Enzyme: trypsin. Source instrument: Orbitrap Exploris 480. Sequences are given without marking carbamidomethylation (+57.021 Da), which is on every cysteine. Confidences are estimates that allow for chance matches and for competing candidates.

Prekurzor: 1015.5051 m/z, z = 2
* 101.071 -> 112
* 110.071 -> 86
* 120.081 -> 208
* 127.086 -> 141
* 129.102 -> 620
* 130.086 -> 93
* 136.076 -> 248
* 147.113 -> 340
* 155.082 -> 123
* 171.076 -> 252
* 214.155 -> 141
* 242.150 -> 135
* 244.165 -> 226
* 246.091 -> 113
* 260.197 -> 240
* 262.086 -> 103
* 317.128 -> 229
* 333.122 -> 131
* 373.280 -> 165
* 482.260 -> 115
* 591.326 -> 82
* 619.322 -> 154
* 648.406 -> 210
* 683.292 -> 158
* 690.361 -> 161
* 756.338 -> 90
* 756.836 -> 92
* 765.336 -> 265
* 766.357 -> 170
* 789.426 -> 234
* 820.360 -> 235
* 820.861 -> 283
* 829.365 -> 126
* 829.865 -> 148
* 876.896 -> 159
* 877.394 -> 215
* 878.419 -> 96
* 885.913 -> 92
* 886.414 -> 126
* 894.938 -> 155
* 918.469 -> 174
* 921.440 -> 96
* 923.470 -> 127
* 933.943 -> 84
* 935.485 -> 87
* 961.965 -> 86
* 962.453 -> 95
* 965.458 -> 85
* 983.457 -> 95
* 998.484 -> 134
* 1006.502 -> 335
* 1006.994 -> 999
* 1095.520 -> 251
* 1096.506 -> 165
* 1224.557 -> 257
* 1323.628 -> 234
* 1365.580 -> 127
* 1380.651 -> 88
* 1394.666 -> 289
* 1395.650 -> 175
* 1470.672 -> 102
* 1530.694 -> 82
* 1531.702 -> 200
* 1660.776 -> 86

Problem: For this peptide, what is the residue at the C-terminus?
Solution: K (lysine).

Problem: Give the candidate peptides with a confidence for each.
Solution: QLKEHAVEGDCDFQLLK [almost certain, 99%]

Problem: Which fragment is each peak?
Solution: a1 at 101.07 | immonium H at 110.07 | immonium F at 120.08 | y1-H2O at 129.10 | y1-NH3 at 130.09 | y1 at 147.11 | a2 at 214.16 | b2 at 242.15 | y2 at 260.20 | y3 at 373.28 | b4-NH3 at 482.26 | b5-NH3 at 619.32 | y5 at 648.41 | b12-NH3 2+ at 683.29 | b6-NH3 at 690.36 | b13-H2O 2+ at 756.34 | b13-NH3 2+ at 756.84 | b13 2+ at 765.34 | y13 2+ at 766.36 | b7-NH3 at 789.43 | b14-H2O 2+ at 820.36 | b14-NH3 2+ at 820.86 | b14 2+ at 829.37 | b14 2+ iso1 at 829.87 | b15-H2O 2+ at 876.90 | b15-NH3 2+ at 877.39 | b15 2+ at 885.91 | y15-NH3 2+ at 886.41 | y15 2+ at 894.94 | b8-NH3 at 918.47 | y7 at 923.47 | b16-NH3 2+ at 933.94 | b8 at 935.49 | prec-H2O 2+ at 1006.50 | prec-NH3 2+ at 1006.99 | y9 at 1095.52 | y10 at 1224.56 | y11 at 1323.63 | b12-NH3 at 1365.58 | y12 at 1394.67 | y13 at 1531.70 | y14 at 1660.78

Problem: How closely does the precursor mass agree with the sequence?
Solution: The computed m/z is 1015.5042; the error is therefore +0.9 ppm.

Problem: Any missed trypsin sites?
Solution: 1 (after K3).

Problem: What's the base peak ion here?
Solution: The peak at m/z 1006.994 belongs to prec-NH3 2+, i.e. the whole peptide after loss of ammonia.

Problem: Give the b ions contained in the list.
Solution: b2, b8, b13, b14 and b15.